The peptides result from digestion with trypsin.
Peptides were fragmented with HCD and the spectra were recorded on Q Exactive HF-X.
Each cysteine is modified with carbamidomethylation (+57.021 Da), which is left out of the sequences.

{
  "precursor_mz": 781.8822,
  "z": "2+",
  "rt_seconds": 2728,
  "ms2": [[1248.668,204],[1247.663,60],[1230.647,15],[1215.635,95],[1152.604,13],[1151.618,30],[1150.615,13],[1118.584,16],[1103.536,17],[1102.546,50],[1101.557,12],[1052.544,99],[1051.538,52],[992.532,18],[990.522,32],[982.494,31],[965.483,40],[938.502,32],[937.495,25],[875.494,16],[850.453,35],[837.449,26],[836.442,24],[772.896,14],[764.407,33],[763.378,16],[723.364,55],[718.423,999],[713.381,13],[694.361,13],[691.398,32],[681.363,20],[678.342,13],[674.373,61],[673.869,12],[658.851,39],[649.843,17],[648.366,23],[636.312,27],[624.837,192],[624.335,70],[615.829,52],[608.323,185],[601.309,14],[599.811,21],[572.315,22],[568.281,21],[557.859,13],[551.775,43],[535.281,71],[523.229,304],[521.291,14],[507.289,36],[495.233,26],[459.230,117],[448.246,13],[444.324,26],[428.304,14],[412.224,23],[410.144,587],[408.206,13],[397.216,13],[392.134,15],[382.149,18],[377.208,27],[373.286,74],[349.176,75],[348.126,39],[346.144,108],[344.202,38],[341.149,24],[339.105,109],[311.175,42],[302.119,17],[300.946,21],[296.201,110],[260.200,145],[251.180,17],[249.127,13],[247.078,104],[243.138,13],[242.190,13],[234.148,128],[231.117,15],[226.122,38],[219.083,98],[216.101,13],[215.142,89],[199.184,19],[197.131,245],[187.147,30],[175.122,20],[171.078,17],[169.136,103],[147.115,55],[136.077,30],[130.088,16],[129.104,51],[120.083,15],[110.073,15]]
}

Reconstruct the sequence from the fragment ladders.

Precursor at m/z 781.8822 and 2+, hence neutral mass 1561.750 Da.

y fragments, read from the C-terminus, starting with one water and one proton (19.018):
y1 147.115: +128.097 = K
y2 234.148: +87.033 = S
y3 349.176: +115.028 = tentatively D
y4 448.246: +99.070 = V
y5 535.281: +87.035 = S
y6 648.366: +113.085 = L/I
y8 875.494: +227.128 = a gap, perhaps A + R, or L/I + N, or Q + V
y9 990.522: +115.028 = D
y10 1118.584: +128.062 = Q
y11 1215.635: +97.051 = P
From: last y ion; to: whole peptide (MH+); difference: 347.12 = an unresolved gap

b ladder from the N-terminus, baseline proton = 1.007:
b2 247.078: +246.071 = a gap, perhaps D + M
b3 348.126: +101.048 = T

Combined: <246.071>TPQD<227.128>LSV<115.028>SK. These steps give only the mass of each gap. L stands for leucine or isoleucine, which have the same mass.

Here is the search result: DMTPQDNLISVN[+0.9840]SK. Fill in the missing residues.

246.071: DM, 246.067 by calculation
227.128: NL, 227.127 by calculation
115.028: N[+0.9840], 115.027 by calculation
Calculated mass 1561.729 Da; observed 1561.750 Da.

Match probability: 0.99
Annotation:
y(1)-H2O 129.104
y(1)-NH3 130.088
y(1) 147.115
a(2) 219.083
y(2) 234.148
b(2) 247.078
b(3) 348.126
y(3) 349.176
y(4) 448.246
y(5) 535.281
y(11)-NH3++ 599.811
y(11)++ 608.323
y(6) 648.366
y(12)-H2O++ 649.843
y(12)++ 658.851
y(8) 875.494
y(9) 990.522
y(10)-NH3 1101.557
y(10) 1118.584
y(11) 1215.635